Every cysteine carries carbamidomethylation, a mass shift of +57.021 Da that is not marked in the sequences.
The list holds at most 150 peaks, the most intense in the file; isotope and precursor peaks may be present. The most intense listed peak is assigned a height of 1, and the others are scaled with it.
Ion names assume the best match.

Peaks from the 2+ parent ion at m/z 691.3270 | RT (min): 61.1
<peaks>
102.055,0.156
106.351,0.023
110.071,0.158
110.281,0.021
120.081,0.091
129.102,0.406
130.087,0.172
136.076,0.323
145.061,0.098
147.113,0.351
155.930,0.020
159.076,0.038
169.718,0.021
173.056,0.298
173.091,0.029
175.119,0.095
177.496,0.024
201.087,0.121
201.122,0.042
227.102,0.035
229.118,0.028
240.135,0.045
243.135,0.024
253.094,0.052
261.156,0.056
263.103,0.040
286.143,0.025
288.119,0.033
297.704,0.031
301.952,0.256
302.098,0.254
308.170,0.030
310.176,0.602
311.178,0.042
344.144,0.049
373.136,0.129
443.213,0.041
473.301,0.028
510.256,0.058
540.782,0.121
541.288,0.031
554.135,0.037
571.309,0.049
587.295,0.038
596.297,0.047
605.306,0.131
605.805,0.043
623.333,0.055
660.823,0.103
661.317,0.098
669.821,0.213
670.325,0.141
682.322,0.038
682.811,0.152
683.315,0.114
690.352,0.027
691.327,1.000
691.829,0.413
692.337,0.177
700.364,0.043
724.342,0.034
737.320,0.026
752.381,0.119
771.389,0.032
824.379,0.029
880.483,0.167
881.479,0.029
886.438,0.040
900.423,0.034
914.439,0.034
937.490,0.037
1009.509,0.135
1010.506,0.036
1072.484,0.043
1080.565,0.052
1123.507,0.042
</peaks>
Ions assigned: [(102.06, "Imm-E"), (129.10, "y1-H2O"), (130.09, "y1-NH3"), (136.08, "Imm-Y"), (145.06, "a1"), (147.11, "y1"), (173.06, "b1"), (173.09, "EA-CO internal"), (201.09, "EA internal"), (243.14, "EI internal"), (302.10, "b2"), (310.18, "y2"), (311.18, "y2 M+1"), (373.14, "b3"), (443.21, "EIAE internal"), (510.26, "y4"), (540.78, "y9++"), (541.29, "y9++ M+1"), (596.30, "y10-H2O++"), (605.31, "y10++"), (605.81, "y10++ M+1"), (623.33, "y5"), (682.32, "p-H2O++"), (682.81, "p-NH3++"), (683.32, "p-NH3++ M+1"), (691.33, "p++"), (691.83, "p++ M+1"), (692.34, "p++ M+2"), (752.38, "y6"), (880.48, "y7"), (881.48, "y7 M+1"), (1009.51, "y8"), (1010.51, "y8 M+1"), (1072.48, "b9"), (1080.57, "y9")]
Rank 1: [Carbamyl]-EEAEKEIAEYK - 90%
Mass error: -1.0 ppm
Explained intensity: 72%
Bond coverage: 9 of 10
Residues the ladder does not order: A8-E9

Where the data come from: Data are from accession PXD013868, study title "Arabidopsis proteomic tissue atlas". Taxon: Arabidopsis thaliana. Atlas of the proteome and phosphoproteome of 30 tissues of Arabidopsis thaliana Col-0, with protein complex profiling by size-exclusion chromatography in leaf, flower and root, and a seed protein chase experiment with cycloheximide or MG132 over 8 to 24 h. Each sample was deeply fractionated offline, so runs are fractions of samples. Sample conditions: strain: Columbia-0; genotype: wild type. Digestion of the proteins employed trypsin. For these measurements the instrument was Q Exactive HF and fragmentation was done by HCD.